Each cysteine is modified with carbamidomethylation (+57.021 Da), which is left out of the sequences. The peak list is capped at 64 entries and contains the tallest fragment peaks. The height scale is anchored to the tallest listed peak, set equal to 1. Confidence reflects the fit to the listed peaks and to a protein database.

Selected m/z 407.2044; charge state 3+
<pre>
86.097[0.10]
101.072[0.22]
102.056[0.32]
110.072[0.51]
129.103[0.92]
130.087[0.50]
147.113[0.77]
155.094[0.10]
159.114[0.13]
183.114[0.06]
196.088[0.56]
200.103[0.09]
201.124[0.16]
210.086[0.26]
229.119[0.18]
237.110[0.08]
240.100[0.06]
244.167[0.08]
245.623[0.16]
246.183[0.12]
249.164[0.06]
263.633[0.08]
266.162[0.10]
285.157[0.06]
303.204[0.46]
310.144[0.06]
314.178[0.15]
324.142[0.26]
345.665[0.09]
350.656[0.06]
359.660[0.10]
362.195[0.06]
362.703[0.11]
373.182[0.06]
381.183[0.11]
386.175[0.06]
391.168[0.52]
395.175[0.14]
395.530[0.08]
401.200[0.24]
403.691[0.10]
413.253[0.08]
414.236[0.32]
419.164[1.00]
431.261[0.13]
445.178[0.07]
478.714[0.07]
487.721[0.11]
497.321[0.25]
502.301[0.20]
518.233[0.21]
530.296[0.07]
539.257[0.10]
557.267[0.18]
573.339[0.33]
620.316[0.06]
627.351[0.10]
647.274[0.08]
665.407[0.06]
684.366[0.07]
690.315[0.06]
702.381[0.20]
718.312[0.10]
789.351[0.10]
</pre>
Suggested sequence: HKEVEAAQGVK plus an aluminium ion in place of three protons (+23.958 Da), site not determined
Assignment confidence: highly likely, 90%
Organism: Mus musculus
Fragment matches: immonium Q 101.072, immonium E 102.056, immonium H 110.072, y1-H2O 129.103, y1-NH3 130.087, y1 147.113, AQ internal 200.103, VE-CO internal 201.124, b3^2 210.086, VE internal 229.119, y2 246.183, b2 266.162, QGV internal 285.157, y3 303.204, b5^2 324.142, b6-H2O^2 350.656, b6^2 359.660, b7-H2O^2 386.175, a3 391.168, b7^2 395.175, p-H2O^3 401.200, y4-H2O 413.253, y4-NH3 414.236, b3 419.164, y4 431.261, b9-H2O^2 478.714, b9^2 487.721, y5 502.301, b4 518.233, y6 573.339, b5 647.274, y7-H2O 684.366, a6 690.315, y7 702.381, b6 718.312, b7 789.351

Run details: Taxon: Mus musculus. Proximity labelling study identifying proteins near mitofusin 2: biotinylated proteins from mouse B16F10 melanoma cells stably expressing TurboID-MFN2 were enriched on streptavidin beads and analysed by proteomics. The sample: strain: B16F10; material: cells; genotype: stable expression of TurboID-MFN2; extract: streptavidin pull-down of biotinylated proteins. For digestion, trypsin was used. Which instrument and fragmentation? Q Exactive and HCD.